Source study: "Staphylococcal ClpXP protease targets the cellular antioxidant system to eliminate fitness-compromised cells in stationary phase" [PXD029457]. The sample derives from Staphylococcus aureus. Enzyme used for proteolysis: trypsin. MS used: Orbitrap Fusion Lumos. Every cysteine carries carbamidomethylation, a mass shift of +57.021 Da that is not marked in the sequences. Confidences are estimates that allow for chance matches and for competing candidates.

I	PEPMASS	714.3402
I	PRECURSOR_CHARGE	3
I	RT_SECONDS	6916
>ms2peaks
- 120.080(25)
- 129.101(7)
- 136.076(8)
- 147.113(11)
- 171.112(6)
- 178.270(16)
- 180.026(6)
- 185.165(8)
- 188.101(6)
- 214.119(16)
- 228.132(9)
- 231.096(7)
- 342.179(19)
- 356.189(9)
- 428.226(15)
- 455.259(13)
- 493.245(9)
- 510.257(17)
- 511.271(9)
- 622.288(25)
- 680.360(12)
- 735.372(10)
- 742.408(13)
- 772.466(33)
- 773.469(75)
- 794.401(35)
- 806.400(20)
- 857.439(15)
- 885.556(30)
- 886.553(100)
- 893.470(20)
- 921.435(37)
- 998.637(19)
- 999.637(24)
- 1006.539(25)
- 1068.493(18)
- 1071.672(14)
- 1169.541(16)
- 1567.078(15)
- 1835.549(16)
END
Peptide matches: {"NTFEDEANDVLVNAVYAEK": "very likely"}
Intensity explained: 21%
Source protein: Septation ring formation regulator EzrA (ezrA, P64002)
Position in protein: 486-504
Organism: Staphylococcus aureus
Observed mass: 2139.999 Da
Specificity: one end was not made by the enzyme
Order not shown by the fragments: N1-V10, A14-V15, Y16-E18
Annotation: 147.113 (y1), 510.257 (y4), 680.360 (y6), 794.401 (y7), 893.470 (y8), 1006.539 (y9), 129.101 (y1-H2O), 188.101 (a2), 120.080 (Imm-F), 136.076 (Imm-Y)